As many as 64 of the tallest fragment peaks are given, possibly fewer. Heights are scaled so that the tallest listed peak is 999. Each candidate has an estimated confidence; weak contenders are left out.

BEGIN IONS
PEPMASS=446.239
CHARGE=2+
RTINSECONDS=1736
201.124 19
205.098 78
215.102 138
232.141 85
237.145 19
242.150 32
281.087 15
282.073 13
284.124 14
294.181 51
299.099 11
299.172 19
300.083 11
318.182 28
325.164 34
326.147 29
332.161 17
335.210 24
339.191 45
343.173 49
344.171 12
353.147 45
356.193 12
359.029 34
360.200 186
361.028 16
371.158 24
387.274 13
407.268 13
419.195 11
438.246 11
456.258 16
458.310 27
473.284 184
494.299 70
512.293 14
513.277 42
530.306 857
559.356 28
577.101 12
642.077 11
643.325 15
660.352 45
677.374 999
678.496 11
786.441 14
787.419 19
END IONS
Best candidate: DVFGLQGR (99%)
PTMs: none; Calculated monoisotopic mass: 890.4610 Da; Bond coverage: 5 of 7; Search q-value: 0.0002; Protein: Phenoloxidase-activating factor 2-like (LOC113517143, A0A6J1WQ96); Protein positions: 277-284; Species: Galleria mellonella; Neutral mass: 890.463 Da; Residues whose order the peaks leave open: D1-V2, G7-R8
Peak annotations:
677.37	y6+
530.31	y5+
360.20	y3+
473.28	y4+
215.10	b2+
232.14	y2+
205.10	int(FG)
343.17	y3-NH3+
660.35	y6-NH3+
339.19	y6++
513.28	y5-NH3+
242.15	int(LQ)
318.18	int(FGL)
237.15	y4++
299.17	int(GLQ)
456.26	y4-NH3+
356.19	int(GLQG)
419.20	b4+

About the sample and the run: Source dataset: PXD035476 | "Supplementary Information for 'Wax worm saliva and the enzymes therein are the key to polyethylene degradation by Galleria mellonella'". The sample is from Galleria mellonella. Saliva diluted in Tris-Cl/NaCl/DTT/glycerol buffer; tryptic peptides separated on Easy-nLC 1000 with PepMap C18 (15 cm), 60 min gradient; Q Exactive HF, data-dependent top-15 HCD, positive mode; Sequest/Proteome Discoverer search. The sample: material: saliva; time: larva; medium: beeswax. The digestion used trypsin. The instrument in this experiment was Q Exactive HF.